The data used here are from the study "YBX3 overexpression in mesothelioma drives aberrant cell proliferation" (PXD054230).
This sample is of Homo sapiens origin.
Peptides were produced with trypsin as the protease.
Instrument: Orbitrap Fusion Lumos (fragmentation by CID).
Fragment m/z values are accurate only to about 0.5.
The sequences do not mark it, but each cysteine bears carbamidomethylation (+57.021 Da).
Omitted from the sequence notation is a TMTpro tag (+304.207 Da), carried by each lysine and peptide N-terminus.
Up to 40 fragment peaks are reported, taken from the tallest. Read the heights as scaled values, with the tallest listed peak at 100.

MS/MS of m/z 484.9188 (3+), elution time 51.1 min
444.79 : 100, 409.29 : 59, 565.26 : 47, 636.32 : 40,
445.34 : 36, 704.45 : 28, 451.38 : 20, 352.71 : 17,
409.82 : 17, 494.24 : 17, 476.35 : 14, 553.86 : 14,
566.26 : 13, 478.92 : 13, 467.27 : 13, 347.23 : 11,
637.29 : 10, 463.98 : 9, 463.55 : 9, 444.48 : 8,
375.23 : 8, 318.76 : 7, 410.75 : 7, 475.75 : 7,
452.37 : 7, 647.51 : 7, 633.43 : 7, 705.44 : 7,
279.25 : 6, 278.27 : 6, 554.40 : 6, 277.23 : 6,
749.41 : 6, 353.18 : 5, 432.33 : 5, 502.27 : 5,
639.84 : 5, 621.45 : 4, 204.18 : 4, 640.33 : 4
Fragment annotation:
  347.23 y3 +N[+0.9840]GR
  494.24 y4 +M[+15.9949]
  565.26 y5 +A
  636.32 y6 +A
  318.76 y6++
  749.41 y7 +L
  375.23 y7++
  633.43 b4
  704.45 b5 +A
  352.71 b5++
  409.29 b6++ +L
  444.79 b7++ +A
  553.86 b9++ +AM[+15.9949]
  639.84 b11++ +N[+0.9840]G
  478.92 precursor-H2O+++
  566.26 y5 isotope
  637.29 y6 isotope
  705.44 b5 isotope
Sequence: DAAAALAAM[+15.9949]N[+0.9840]GR, probable
Monoisotopic mass: 1451.7363 Da
Mass error: -1.2 ppm
Backbone bonds with an ion: 7 of 11
Protein: Nucleolysin TIAR (TIAL1, Q01085)
Protein positions: 60-71